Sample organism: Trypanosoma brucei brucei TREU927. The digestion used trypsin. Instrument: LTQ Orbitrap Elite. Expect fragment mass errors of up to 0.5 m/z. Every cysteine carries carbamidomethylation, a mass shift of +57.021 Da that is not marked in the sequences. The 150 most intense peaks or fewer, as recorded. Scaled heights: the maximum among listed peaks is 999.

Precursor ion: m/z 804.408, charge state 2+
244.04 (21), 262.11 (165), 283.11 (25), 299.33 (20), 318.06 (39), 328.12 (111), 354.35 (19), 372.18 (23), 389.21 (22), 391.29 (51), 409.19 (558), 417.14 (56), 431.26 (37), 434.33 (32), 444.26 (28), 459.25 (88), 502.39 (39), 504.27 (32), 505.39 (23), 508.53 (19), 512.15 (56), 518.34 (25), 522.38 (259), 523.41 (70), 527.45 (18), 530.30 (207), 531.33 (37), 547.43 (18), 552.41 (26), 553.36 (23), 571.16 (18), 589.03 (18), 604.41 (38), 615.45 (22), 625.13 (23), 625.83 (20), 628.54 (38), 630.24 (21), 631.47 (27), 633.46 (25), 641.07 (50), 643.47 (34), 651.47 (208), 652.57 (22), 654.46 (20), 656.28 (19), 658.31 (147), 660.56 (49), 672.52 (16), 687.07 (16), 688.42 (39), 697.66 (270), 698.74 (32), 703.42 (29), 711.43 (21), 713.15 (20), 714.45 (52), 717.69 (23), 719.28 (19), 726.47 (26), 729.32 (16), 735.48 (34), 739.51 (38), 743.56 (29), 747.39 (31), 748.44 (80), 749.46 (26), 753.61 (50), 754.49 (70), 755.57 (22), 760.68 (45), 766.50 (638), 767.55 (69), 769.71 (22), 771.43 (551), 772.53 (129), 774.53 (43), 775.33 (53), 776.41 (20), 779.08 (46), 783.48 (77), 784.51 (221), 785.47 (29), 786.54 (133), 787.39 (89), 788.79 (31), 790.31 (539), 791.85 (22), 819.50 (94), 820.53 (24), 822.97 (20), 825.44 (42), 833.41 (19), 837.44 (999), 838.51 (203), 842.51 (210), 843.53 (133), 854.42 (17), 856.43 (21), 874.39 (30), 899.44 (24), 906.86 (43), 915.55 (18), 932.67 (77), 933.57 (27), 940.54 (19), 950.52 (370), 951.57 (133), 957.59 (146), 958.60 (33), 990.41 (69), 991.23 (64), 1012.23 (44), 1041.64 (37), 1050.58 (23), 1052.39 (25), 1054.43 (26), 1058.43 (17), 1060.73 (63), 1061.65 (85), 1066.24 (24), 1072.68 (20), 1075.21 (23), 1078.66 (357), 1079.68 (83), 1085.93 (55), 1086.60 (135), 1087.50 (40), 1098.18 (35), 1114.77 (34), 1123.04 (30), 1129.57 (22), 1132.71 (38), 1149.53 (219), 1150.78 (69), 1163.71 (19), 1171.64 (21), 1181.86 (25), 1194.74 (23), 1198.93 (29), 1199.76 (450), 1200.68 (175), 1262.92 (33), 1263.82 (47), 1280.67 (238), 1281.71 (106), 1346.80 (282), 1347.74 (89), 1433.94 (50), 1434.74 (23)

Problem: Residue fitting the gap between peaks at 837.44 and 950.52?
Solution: The step is 113.08; leucine or isoleucine (L/I) has residue mass 113.08 and matches it.

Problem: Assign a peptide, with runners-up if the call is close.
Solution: DVIMAQLADEIFSR
Confidence: 0.99

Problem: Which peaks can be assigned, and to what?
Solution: y2 262.11 | b3 328.12 | y3-18 391.29 | y3 409.19 | a4 431.26 | b4 459.25 | a5 502.39 | y4 522.38 | y4 13C 523.41 | b5 530.30 | b5 13C 531.33 | y5 651.47 | y5 13C 652.57 | b6 658.31 | y12(2+) 697.66 | y6-18 748.44 | b7-17 754.49 | b7-17 13C 755.57 | y6 766.50 | y6 13C 767.55 | b7 771.43 | b7 13C 772.53 | y7-18 819.50 | b8-17 825.44 | y7 837.44 | y7 13C 838.51 | b8 842.51 | b8 13C 843.53 | y8 950.52 | y8 13C 951.57 | b9 957.59 | b9 13C 958.60 | y9-17 1061.65 | y9 1078.66 | y9 13C 1079.68 | b10 1086.60 | b10 13C 1087.50 | y10 1149.53 | b11 1199.76 | b11 13C 1200.68 | y11 1280.67 | y11 13C 1281.71 | b12 1346.80 | b12 13C 1347.74

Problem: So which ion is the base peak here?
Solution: At m/z 837.44 the ion is y7, which denotes the last 7 residues (ADEIFSR), charge 1+.

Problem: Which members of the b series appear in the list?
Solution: b3, b4, b5, b6, b7, b8, b9, b10, b11 and b12.

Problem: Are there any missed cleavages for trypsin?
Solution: No, none.